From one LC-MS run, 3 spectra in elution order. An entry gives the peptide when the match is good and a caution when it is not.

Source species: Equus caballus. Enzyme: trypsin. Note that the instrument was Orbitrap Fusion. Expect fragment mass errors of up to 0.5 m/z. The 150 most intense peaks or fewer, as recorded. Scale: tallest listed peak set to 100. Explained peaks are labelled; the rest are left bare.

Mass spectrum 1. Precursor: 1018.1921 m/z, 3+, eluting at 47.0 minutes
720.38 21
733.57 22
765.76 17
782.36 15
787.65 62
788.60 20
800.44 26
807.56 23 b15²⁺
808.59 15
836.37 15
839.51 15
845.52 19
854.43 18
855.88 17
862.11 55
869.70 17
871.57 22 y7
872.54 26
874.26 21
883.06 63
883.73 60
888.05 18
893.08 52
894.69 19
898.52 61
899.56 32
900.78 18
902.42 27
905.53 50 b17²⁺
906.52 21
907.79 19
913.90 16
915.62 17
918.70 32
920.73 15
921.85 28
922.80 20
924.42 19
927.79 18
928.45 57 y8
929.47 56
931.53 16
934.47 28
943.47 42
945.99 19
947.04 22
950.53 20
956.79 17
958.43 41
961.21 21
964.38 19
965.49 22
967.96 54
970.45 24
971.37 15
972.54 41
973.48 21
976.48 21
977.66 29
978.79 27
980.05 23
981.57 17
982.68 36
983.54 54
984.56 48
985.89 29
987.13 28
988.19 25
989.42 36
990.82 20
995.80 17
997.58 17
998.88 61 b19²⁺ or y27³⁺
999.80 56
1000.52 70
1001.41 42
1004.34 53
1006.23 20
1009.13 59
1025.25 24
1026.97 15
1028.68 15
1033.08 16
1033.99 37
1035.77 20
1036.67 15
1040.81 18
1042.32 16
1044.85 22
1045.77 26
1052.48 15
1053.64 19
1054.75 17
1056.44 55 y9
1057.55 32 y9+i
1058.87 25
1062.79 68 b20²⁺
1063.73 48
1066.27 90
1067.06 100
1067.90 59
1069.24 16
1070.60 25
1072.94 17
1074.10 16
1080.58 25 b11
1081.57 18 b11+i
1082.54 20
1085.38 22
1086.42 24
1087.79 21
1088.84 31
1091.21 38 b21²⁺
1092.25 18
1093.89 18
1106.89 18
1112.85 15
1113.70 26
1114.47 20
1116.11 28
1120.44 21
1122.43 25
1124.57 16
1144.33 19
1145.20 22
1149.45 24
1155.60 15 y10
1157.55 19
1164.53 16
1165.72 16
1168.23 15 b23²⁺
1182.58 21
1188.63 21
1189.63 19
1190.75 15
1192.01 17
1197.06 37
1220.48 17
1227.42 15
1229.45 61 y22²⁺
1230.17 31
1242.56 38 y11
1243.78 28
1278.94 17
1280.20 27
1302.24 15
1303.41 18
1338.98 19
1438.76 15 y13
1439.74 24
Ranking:
1. GTSLHVGSDLLKFEEPVSVQGPGTFFFR via the M+1 peak	medium

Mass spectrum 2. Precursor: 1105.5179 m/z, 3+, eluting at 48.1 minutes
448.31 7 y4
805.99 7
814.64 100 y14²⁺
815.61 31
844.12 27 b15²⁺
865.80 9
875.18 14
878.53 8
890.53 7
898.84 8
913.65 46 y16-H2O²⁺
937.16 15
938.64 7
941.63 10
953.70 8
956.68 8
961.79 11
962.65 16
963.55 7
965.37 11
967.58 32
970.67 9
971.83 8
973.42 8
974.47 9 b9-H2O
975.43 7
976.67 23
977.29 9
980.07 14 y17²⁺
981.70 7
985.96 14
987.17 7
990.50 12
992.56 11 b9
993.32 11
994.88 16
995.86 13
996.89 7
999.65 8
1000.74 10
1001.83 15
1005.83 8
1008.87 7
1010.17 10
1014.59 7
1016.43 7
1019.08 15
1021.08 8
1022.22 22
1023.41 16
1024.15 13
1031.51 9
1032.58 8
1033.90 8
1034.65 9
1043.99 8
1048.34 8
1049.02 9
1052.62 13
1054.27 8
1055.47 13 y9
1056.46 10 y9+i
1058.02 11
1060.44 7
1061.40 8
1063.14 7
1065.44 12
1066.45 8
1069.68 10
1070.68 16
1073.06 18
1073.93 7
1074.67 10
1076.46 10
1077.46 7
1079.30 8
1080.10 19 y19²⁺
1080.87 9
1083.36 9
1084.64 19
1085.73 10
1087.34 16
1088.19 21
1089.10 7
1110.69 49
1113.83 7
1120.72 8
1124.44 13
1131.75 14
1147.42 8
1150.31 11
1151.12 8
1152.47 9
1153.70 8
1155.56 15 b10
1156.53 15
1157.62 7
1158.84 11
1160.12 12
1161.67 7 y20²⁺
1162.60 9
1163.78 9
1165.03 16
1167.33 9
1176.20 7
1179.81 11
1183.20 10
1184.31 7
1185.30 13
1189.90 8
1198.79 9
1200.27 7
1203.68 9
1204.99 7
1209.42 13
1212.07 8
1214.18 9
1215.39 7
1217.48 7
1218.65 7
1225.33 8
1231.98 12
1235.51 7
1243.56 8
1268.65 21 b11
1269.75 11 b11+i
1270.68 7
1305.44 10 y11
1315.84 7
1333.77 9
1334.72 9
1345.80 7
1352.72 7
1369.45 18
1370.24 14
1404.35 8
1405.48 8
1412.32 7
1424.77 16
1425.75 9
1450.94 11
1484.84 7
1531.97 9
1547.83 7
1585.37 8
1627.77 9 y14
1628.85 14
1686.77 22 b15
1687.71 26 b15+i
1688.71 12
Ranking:
1. APSIQGQFYYISDDTPPQSYDDLTYTLSK via the M+1 peak	medium

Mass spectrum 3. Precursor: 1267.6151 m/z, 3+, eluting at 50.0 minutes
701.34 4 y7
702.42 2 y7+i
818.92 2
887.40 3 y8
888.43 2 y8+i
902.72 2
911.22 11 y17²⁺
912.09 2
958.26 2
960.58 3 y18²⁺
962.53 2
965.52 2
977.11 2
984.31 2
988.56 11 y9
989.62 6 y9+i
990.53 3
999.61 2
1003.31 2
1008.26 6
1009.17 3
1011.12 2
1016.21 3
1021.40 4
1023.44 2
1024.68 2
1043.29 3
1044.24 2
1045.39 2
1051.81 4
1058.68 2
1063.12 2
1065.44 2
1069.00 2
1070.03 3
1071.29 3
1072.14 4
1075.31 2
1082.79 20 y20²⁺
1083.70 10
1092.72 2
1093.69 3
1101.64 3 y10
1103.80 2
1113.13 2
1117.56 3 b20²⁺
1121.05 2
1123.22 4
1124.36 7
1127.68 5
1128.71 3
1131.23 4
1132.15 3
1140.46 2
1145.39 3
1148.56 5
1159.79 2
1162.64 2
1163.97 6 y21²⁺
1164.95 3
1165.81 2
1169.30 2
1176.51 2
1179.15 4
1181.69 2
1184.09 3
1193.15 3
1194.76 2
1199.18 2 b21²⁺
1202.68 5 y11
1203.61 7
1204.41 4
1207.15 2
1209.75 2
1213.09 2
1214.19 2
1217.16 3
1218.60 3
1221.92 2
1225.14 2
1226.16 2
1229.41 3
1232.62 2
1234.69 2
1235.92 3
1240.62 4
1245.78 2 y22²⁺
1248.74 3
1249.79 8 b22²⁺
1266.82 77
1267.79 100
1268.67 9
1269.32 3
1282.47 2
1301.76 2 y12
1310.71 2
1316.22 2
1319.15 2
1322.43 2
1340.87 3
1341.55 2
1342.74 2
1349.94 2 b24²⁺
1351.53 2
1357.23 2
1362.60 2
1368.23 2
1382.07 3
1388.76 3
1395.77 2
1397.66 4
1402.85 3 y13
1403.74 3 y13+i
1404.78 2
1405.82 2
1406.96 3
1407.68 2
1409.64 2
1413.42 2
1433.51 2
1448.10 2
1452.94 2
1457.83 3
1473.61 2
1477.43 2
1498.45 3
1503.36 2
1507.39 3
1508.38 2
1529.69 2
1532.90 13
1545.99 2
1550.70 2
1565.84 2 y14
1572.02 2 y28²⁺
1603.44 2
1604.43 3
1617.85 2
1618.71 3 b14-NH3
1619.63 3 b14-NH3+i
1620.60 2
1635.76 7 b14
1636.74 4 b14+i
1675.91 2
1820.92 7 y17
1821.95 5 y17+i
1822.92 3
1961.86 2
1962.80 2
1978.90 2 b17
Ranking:
1. QKDLGDGVYGFEYYPM(ox)VPGTYTVTITWGGQNIGR via the M+2 peak	medium
2. QKDLGDGVYGFEYYP(ox)MVPGTYTVTITWGGQNIGR via the M+2 peak	very low
Same sequence; the site is what is uncertain.